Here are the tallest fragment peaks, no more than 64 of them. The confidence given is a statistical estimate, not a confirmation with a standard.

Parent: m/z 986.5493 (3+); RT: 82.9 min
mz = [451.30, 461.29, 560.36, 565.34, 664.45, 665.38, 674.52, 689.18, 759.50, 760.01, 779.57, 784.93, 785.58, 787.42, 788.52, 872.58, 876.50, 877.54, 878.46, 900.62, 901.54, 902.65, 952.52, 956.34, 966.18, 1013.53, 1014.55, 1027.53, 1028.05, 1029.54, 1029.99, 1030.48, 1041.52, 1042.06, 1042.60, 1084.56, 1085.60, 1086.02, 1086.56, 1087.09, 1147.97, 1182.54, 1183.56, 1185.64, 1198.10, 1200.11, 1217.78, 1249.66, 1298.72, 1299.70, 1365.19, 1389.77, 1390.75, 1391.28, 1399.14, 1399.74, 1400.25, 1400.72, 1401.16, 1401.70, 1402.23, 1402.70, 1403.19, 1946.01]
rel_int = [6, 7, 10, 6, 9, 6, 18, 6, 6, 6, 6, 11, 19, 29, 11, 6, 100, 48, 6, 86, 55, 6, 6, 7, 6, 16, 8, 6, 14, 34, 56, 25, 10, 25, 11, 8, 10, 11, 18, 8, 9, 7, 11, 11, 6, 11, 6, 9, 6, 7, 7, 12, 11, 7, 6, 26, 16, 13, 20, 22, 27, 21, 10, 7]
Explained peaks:
451.30	y1
565.34	y2
664.45	y3
779.57	y4
876.50	y5
1013.53	y6
1084.56	y7
1185.64	y8
784.93	y13++
952.52	y16++
1029.99	y18++
1086.56	y19++
1200.11	y21++
1249.66	y22++
461.29	b2
560.36	b3
674.52	b4
787.42	b5
900.62	b6
1217.78	b9
1389.77	b11
1042.06	b19++
1147.97	b21++
872.58	a6
788.52	b5 isotope
877.54	y5 isotope
901.54	b6 isotope
1014.55	y6 isotope
1390.75	b11 isotope
Best candidate: (tmtpro)-GVVNILPGYGDAGAALTAHPDVNK(tmtpro) (firm)
Modifications: a TMTpro tag on the N-terminus and a TMTpro tag on K24
Calculated mass: 2956.6268 Da
Share of listed intensity explained: 60%
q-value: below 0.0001
Protein: Aldehyde dehydrogenase (KY5_5045c, A0A291QF28)
Location: 209-232
Precursor neutral mass: 2956.626 Da

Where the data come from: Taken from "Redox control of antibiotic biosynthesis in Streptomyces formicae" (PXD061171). The origin of the sample is Streptomyces formicae. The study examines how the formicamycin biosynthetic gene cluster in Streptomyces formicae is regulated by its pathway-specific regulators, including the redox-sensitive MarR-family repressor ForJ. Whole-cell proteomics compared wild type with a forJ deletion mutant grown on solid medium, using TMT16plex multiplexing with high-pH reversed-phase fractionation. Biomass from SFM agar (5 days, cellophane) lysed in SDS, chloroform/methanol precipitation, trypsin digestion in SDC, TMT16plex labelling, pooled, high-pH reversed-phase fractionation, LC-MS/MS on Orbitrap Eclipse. Recorded for this sample: material: whole-cell biomass; medium: SFM agar; time: 5 days growth. Proteolysis: trypsin. Measured on Orbitrap Eclipse (CID). The fragment scans are low resolution (about ±0.5 m/z).